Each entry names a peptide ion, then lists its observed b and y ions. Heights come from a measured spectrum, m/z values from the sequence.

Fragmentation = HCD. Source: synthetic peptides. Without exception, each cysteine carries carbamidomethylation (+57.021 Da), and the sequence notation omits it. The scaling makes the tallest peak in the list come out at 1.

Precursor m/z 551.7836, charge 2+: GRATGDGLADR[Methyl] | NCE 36
m/z=189.13, I=1.000 (y(1))
m/z=545.30, I=0.780 (y(5))
m/z=558.26, I=0.740 (b(6))
m/z=914.43, I=0.580 (b(10))
m/z=889.44, I=0.380 (y(9))
m/z=717.35, I=0.310 (y(7))
m/z=818.40, I=0.260 (y(8))
m/z=728.37, I=0.160 (b(8))
m/z=615.28, I=0.150 (b(7))
m/z=214.13, I=0.140 (b(2))
m/z=799.41, I=0.140 (b(9))
m/z=660.33, I=0.110 (y(6))
m/z=375.20, I=0.080 (y(3))
m/z=304.16, I=0.030 (y(2))
m/z=488.28, I=0.030 (y(4))
m/z=285.17, I=0.020 (b(3))
m/z=386.21, I=0.020 (b(4))
m/z=409.70, I=0.020 (y(8)^2+)
m/z=523.27, I=0.020 (y(10)^2+)

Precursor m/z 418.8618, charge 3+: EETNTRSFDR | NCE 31
m/z=498.75, I=1.000 (y(8)^2+)
m/z=448.22, I=0.670 (y(7)^2+)
m/z=391.20, I=0.470 (y(6)^2+)
m/z=175.12, I=0.390 (y(1))
m/z=524.25, I=0.210 (y(4))
m/z=340.68, I=0.150 (y(5)^2+)
m/z=563.27, I=0.140 (y(9)^2+)
m/z=290.15, I=0.060 (y(2))
m/z=437.21, I=0.060 (y(3))
m/z=259.09, I=0.020 (b(2))

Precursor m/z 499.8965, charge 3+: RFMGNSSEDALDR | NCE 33
m/z=589.29, I=1.000 (y(5))
m/z=474.27, I=0.680 (y(4))
m/z=606.28, I=0.580 (b(5))
m/z=718.34, I=0.540 (y(6))
m/z=175.12, I=0.440 (y(1))
m/z=403.23, I=0.440 (y(3))
m/z=492.24, I=0.330 (b(4))
m/z=435.22, I=0.290 (b(3))
m/z=290.15, I=0.280 (y(2))
m/z=693.31, I=0.250 (b(6))
m/z=805.37, I=0.180 (y(7))
m/z=780.35, I=0.130 (b(7))
m/z=304.18, I=0.100 (b(2))
m/z=347.16, I=0.070 (b(6)^2+)
m/z=1024.42, I=0.050 (b(9))
m/z=892.40, I=0.040 (y(8))
m/z=909.39, I=0.030 (b(8))
m/z=237.64, I=0.020 (y(4)^2+)
m/z=303.64, I=0.020 (b(5)^2+)
m/z=246.62, I=0.010 (b(4)^2+)
m/z=1095.45, I=0.010 (b(10))

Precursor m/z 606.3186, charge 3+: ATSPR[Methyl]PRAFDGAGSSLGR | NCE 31
m/z=557.29, I=1.000 (b(10)^2+)
m/z=704.37, I=0.570 (y(8))
m/z=821.92, I=0.170 (b(17)^2+)
m/z=576.31, I=0.160 (y(6))
m/z=736.87, I=0.130 (b(15)^2+)
m/z=793.41, I=0.110 (b(16)^2+)
m/z=175.12, I=0.100 (y(1))
m/z=779.42, I=0.090 (y(15)^2+)
m/z=819.40, I=0.070 (y(9))
m/z=173.09, I=0.060 (b(2))
m/z=597.30, I=0.050 (y(12)^2+)
m/z=966.46, I=0.050 (y(10))
m/z=390.73, I=0.040 (b(7)^2+)
m/z=519.29, I=0.040 (y(5))
m/z=647.35, I=0.040 (y(7))
m/z=432.26, I=0.020 (y(4))
m/z=1037.50, I=0.010 (y(11))

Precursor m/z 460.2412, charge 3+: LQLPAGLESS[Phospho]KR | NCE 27
m/z=512.74, I=1.000 (y(9)^2+)
m/z=242.15, I=0.920 (b(2))
m/z=569.29, I=0.570 (y(10)^2+)
m/z=175.12, I=0.160 (y(1))
m/z=355.23, I=0.110 (b(3))
m/z=856.39, I=0.100 (y(7))
m/z=927.43, I=0.100 (y(8))
m/z=1024.48, I=0.080 (y(9))
m/z=428.70, I=0.050 (y(7)^2+)
m/z=557.24, I=0.040 (y(4))
m/z=580.35, I=0.020 (b(6))
m/z=799.37, I=0.020 (y(6))
m/z=303.21, I=0.010 (y(2))

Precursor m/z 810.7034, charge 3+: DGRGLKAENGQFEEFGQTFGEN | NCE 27
m/z=133.06, I=1.000 (y(1))
m/z=766.36, I=0.521 (b(14)^2+)
m/z=982.96, I=0.438 (b(18)^2+)
m/z=932.43, I=0.417 (b(17)^2+)
m/z=839.89, I=0.354 (b(15)^2+)
m/z=319.12, I=0.292 (y(3))
m/z=466.19, I=0.271 (y(4))
m/z=701.84, I=0.229 (b(13)^2+)
m/z=1149.52, I=0.229 (b(21)^2+)
m/z=499.26, I=0.208 (b(5))
m/z=567.24, I=0.188 (y(5))
m/z=868.41, I=0.188 (b(16)^2+)
m/z=1085.00, I=0.188 (b(20)^2+)
m/z=1056.49, I=0.167 (b(19)^2+)
m/z=262.10, I=0.104 (y(2))
m/z=627.36, I=0.083 (b(6))
m/z=637.32, I=0.083 (b(12)^2+)
m/z=329.16, I=0.062 (b(3))
m/z=563.78, I=0.062 (b(11)^2+)
m/z=1126.56, I=0.062 (b(11))
m/z=698.39, I=0.042 (b(7))
m/z=827.44, I=0.042 (b(8))
m/z=899.39, I=0.042 (y(8))
m/z=941.48, I=0.042 (b(9))

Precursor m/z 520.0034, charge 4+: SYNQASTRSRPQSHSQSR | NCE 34
m/z=609.64, I=1.000 (y(16)^3+)
m/z=571.62, I=0.120 (y(15)^3+)
m/z=663.99, I=0.120 (y(17)^3+)
m/z=528.94, I=0.060 (y(14)^3+)
m/z=251.10, I=0.030 (b(2))
m/z=175.12, I=0.020 (y(1))
m/z=477.24, I=0.020 (y(4))
m/z=505.26, I=0.020 (y(13)^3+)
m/z=926.44, I=0.020 (y(8))
m/z=585.29, I=0.010 (y(10)^2+)
m/z=701.33, I=0.010 (y(6))